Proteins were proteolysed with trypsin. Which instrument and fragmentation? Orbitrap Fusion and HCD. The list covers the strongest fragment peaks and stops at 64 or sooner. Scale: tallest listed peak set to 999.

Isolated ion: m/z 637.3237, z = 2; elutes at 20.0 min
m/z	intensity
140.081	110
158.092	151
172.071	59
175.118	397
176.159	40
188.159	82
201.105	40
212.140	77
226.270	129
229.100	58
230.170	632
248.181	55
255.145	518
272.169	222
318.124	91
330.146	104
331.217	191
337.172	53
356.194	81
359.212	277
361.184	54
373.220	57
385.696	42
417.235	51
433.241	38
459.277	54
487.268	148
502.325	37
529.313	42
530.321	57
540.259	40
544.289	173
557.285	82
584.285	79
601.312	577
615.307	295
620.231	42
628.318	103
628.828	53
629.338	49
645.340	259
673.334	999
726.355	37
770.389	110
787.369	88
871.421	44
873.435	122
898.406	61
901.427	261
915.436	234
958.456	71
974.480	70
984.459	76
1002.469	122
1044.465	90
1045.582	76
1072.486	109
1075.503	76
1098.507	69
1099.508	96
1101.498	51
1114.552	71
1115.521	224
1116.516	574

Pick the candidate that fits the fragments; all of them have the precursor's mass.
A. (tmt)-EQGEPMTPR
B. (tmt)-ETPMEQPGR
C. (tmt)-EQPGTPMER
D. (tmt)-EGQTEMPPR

Choice A, (tmt)-EQGEPMTPR.

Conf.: almost certain
Labelled peaks: 158.092: y1-NH3; 175.118: y1; 201.105: int. PM-CO; 229.100: int. PM; 230.170: cleaved tag; 255.145: y2-NH3; 272.169: y2; 330.146: int. PMT; 331.217: a1; 356.194: y3-NH3; 359.212: b1; 373.220: y3; 459.277: a2; 487.268: b2; 544.289: b3; 584.285: y5-NH3; 601.312: y5; 628.318: precursor-H2O²⁺; 645.340: a4; 673.334: b4; 770.389: b5; 787.369: y7; 873.435: a6; 898.406: y8-NH3; 901.427: b6; 915.436: y8; 974.480: a7; 984.459: b7-H2O; 1002.469: b7; 1099.508: b8